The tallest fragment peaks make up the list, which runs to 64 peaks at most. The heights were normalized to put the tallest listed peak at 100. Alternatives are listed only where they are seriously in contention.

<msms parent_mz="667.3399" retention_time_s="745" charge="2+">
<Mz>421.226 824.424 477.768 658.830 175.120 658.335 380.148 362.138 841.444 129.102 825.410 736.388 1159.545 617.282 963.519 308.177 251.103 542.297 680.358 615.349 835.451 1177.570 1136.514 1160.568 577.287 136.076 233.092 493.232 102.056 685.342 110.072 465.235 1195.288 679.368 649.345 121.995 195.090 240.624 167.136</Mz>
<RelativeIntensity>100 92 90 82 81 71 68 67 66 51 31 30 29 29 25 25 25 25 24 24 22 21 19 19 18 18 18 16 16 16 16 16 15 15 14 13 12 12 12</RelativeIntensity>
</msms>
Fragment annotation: {"175.120": "y1 +R", "615.349": "y4 +HFR", "841.444": "y6 +PE", "421.226": "y6^2", "477.768": "y7^2 +I", "251.103": "b2 +YS", "380.148": "b3 +E", "493.232": "b4 +I", "1159.545": "b9", "824.424": "y6-NH3", "577.287": "y9-NH3^2", "233.092": "b2-H2O", "362.138": "b3-H2O", "465.235": "a4", "658.335": "p-H2O^2", "658.830": "p-NH3^2", "102.056": "imm. E", "110.072": "imm. H", "136.076": "imm. Y"}
Proposed peptide: YSEIPEHFRR 0.99
Modified residues: none
Chemical formula: C60H88N18O17
Monoisotopic mass: 1332.6575 Da
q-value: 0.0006
Source protein: Glycogen synthase (glgA, A0A8S0X0U8)
Protein's organism: Acididesulfobacillus acetoxydans
Observed mass: 1332.665 Da

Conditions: Taxon: Acididesulfobacillus acetoxydans. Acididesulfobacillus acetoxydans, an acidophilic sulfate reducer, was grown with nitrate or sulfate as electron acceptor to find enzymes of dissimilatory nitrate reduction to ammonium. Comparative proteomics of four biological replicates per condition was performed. The sample: strain: DSM 29876; material: cells; medium: anoxic basal medium with glycerol and yeast extract; time: mid-exponential phase; treatment: nitrate as electron acceptor (20 mM nitrate). enzyme=trypsin. The instrument in this experiment was Orbitrap Exploris 480; ions were fragmented by HCD.